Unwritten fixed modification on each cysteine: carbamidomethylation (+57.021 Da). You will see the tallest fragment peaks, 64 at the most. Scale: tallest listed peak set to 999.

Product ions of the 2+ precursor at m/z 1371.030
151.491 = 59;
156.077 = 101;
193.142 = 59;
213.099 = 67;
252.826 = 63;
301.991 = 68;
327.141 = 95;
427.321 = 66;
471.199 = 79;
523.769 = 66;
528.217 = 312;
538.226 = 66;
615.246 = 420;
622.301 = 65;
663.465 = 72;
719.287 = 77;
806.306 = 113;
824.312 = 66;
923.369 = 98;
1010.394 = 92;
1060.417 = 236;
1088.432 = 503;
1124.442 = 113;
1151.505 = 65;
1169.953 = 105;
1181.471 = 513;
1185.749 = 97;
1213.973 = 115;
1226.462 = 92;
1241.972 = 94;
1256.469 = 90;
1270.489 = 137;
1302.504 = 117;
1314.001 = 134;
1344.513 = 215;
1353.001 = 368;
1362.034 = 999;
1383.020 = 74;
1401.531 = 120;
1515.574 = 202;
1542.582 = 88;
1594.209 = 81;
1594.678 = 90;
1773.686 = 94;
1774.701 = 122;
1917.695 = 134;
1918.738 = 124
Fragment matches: 156.077 -> y1 +H, 213.099 -> y2 +G, 327.141 -> y4 +GG, 471.199 -> y6 +GS, 528.217 -> y7 +G, 615.246 -> y8 +S, 923.369 -> y12, 1010.394 -> y13 +S, 1124.442 -> y15 +GG, 1181.471 -> y16 +G, 1344.513 -> y17 +Y, 1401.531 -> y18 +G, 1515.574 -> y20 +GG, 1773.686 -> y24, 1088.432 -> y30++, 1169.953 -> y31++ +Y, 1241.972 -> y33++ +GS, 1270.489 -> y34++ +G, 1314.001 -> y35++ +S, 824.312 -> b11, 1226.462 -> b17, 719.287 -> b10-H2O, 806.306 -> b11-H2O, 1542.582 -> b21-H2O, 1362.034 -> p-H2O++, 1774.701 -> y24 13C
Peptide call: GGSGGSYGGGSGSGGGSGGGYGGGSGGGHSGGSGGGH
Confidence: 99%
PTMs: none; Monoisotopic mass: 2740.0479 Da; Share of listed intensity explained: 70%; Organism: Homo sapiens; Residues whose order the peaks leave open: G5-S6, G8-S11, G12-S13, G14-S17, G26-H29, G32-S33

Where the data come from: This one is from Homo sapiens. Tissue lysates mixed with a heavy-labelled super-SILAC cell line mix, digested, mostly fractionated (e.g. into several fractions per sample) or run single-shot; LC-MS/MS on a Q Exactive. Fragment ions were generated by HCD.